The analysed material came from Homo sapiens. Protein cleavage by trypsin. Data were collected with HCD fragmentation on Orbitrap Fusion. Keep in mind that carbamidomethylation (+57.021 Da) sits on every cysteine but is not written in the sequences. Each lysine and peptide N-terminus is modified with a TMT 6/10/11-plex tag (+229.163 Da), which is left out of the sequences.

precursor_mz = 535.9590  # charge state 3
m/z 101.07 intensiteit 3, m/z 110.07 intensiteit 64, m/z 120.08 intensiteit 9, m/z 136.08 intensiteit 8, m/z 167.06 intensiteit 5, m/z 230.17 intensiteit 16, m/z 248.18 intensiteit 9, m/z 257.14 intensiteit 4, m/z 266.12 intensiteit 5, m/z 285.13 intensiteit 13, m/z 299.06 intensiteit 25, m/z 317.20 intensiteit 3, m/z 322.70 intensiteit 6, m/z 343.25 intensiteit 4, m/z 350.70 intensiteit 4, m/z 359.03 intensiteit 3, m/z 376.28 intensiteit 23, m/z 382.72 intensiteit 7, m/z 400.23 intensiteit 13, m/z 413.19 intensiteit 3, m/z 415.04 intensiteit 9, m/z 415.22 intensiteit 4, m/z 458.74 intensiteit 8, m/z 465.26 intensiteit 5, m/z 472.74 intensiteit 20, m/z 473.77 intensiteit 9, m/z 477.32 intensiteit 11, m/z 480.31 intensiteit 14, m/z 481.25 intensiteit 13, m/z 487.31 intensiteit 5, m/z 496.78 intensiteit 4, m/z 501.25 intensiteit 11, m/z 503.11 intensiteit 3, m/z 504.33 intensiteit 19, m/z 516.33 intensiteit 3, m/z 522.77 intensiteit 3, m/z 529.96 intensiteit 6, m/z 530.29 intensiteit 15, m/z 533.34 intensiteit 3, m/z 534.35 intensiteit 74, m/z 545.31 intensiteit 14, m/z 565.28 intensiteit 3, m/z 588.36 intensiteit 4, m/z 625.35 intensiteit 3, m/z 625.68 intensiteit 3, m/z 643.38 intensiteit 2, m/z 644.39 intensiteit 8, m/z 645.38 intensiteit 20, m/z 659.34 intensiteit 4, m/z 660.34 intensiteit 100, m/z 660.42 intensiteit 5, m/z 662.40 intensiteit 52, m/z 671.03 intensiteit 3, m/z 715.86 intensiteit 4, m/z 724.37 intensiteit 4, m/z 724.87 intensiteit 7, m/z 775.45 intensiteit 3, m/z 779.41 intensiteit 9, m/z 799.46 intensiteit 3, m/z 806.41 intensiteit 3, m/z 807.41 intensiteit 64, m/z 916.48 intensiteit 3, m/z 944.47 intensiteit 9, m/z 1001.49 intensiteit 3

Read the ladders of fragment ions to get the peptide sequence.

The precursor's neutral mass is 1604.855 Da, given m/z 535.9590 and charge 3+.

From the C-terminus, the y series, with water plus one proton (19.018) as its origin:
y1 376.28: +357.26 = K(+229.16)
y2 477.32: +101.04 = T
y3 534.35: +57.03 = G
y4 662.40: +128.05 = Q
y5 799.46: +137.06 = H
Remainder from the last y ion to MH+: 806.40 = a gap, left open

Series: b; read from: N-terminus; start: a proton (1.007):
b1 317.20: +316.19 = S with the terminal +229.16
b3 545.31: +228.11 = a gap (could be D + L/I, or E + V, or M + P, in either order)
b4 660.34: +115.03 = D
b5 807.41: +147.07 = F
b6 944.47: +137.06 = H

Result: S<gap 228.11>DFHQGTK, incomplete where a mass is shown.

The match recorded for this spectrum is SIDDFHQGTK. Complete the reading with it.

Gap 228.11 -> ID (228.111)
Total: 1604.856 Da calculated, 1604.855 Da from the precursor.

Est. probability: 99%
Explained peaks: {"Q immonium": 101.07, "H immonium": 110.07, "F immonium": 120.08, "cleaved tag": 230.17, "int. FH-CO": 257.14, "int. HQ": 266.12, "int. FH": 285.13, "b1": 317.20, "y4-H2O++": 322.70, "y1": 376.28, "y5++": 400.23, "int. FHQ": 413.19, "y6-NH3++": 465.26, "b6++": 472.74, "y6++": 473.77, "y2": 477.32, "y3-H2O": 516.33, "y7-NH3++": 522.77, "parent-H2O+++": 529.96, "parent-NH3+++": 530.29, "y3": 534.35, "b3": 545.31, "b8++": 565.28, "y4-H2O": 644.39, "y4-NH3": 645.38, "b4": 660.34, "y4": 662.40, "a5": 779.41, "y5": 799.46, "b5": 807.41, "a6": 916.48, "b6": 944.47}